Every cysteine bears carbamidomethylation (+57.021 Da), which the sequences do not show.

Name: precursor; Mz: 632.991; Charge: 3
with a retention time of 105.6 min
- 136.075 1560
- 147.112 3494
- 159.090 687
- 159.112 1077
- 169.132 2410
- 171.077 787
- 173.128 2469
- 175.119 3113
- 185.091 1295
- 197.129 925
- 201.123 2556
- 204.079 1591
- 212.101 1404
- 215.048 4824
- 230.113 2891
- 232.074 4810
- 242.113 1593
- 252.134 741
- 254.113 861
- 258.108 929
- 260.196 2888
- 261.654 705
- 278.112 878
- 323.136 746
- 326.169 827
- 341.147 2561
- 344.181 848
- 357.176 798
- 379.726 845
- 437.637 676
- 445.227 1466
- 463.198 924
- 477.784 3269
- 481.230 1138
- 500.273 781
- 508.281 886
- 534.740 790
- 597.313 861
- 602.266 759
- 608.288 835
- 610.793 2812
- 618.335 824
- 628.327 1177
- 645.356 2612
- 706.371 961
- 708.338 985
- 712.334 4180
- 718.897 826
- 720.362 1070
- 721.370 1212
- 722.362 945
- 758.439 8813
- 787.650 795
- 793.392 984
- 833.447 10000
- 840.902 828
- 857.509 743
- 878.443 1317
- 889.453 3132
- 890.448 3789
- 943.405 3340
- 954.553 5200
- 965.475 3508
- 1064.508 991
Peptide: ACTQRPNDPVLQQELK [near certain, 99%]
Modified residues: only the fixed ones; Monoisotopic mass: 1895.9523 Da; Share of listed intensity explained: 48%
Explained peaks: 147.112 [y1], 169.132 [internal PV-CO], 197.129 [internal PV], 204.079 [a2], 212.101 [internal PN], 230.113 [internal TQ], 232.074 [b2], 258.108 [internal QE], 260.196 [y2], 379.726 [y6^2], 463.198 [b8-H2O^2], 477.784 [y8^2], 500.273 [y4-NH3], 628.327 [y5-NH3], 645.356 [y5], 718.897 [y12^2], 758.439 [y6], 833.447 [y14^2], 857.509 [y7], 943.405 [b8], 954.553 [y8]

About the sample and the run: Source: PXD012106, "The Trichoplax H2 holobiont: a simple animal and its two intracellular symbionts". organism=Trichoplax sp. H2. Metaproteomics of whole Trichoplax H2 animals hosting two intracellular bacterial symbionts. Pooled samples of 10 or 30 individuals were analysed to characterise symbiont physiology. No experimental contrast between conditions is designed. Experimental condition: material: whole animals. Digestion enzyme: trypsin. Recorded with HCD fragmentation (instrument: Q Exactive).